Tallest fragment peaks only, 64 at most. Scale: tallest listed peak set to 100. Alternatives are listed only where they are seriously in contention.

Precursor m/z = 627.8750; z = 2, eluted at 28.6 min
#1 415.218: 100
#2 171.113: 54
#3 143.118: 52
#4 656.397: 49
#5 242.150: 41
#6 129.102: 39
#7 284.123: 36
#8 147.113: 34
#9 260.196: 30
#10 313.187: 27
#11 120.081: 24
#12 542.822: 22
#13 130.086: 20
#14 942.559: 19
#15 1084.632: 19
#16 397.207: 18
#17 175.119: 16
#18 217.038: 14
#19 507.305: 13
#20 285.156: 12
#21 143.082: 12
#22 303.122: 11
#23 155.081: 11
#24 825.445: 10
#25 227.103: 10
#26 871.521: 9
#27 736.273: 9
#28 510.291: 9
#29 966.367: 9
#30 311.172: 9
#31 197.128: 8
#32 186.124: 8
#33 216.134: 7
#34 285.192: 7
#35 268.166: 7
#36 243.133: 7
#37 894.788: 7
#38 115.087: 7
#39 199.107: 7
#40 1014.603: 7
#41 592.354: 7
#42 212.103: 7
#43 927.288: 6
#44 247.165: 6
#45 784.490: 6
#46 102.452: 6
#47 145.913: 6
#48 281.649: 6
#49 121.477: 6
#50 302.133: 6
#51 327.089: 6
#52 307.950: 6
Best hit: AVAAASKPAVEIK, 99%
Mods: none; Chemical formula: C56H99N15O17; Calculated mass: 1253.7343 Da; Mass error: +0.9 ppm; Matched intensity: 58%; Species: Homo sapiens; Cleavage: one end was not made by the enzyme
Identified fragments:
#1 415.218: 100 <unassigned>
#2 171.113: 54 <b2>
#3 143.118: 52 <a2>
#4 656.397: 49 <y6>
#5 242.150: 41 <b3>
#6 129.102: 39 <y1-H2O>
#7 284.123: 36 <unassigned>
#8 147.113: 34 <y1>
#9 260.196: 30 <y2>
#10 313.187: 27 <b4>
#11 120.081: 24 <unassigned>
#12 542.822: 22 <y11++>
#13 130.086: 20 <y1-NH3>
#14 942.559: 19 <y9>
#15 1084.632: 19 <y11>
#16 397.207: 18 <int. PAVE>
#17 175.119: 16 <unassigned>
#18 217.038: 14 <unassigned>
#19 507.305: 13 <y10++>
#20 285.156: 12 <unassigned>
#21 143.082: 12 <int. AA>
#22 303.122: 11 <unassigned>
#23 155.081: 11 <unassigned>
#24 825.445: 10 <unassigned>
#25 227.103: 10 <unassigned>
#26 871.521: 9 <y8>
#27 736.273: 9 <unassigned>
#28 510.291: 9 <int. PAVEI>
#29 966.367: 9 <unassigned>
#30 311.172: 9 <unassigned>
#31 197.128: 8 <unassigned>
#32 186.124: 8 <unassigned>
#33 216.134: 7 <int. SK>
#34 285.192: 7 <a4>
#35 268.166: 7 <int. PAV>
#36 243.133: 7 <int. EI>
#37 894.788: 7 <unassigned>
#38 115.087: 7 <int. AA-CO>
#39 199.107: 7 <unassigned>
#40 1014.603: 7 <unassigned>
#41 592.354: 7 <y12++>
#42 212.103: 7 <unassigned>
#43 927.288: 6 <unassigned>
#44 247.165: 6 <unassigned>
#45 784.490: 6 <y7>
#46 102.452: 6 <unassigned>
#47 145.913: 6 <unassigned>
#48 281.649: 6 <unassigned>
#49 121.477: 6 <unassigned>
#50 302.133: 6 <unassigned>
#51 327.089: 6 <unassigned>
#52 307.950: 6 <unassigned>

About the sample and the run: The sample was obtained from Homo sapiens. Sample details: material: buccal epithelial cells; clinical group: schizophrenia. Protease used: trypsin. The mass spectrometer used was Q Exactive HF-X, with HCD as the fragmentation method.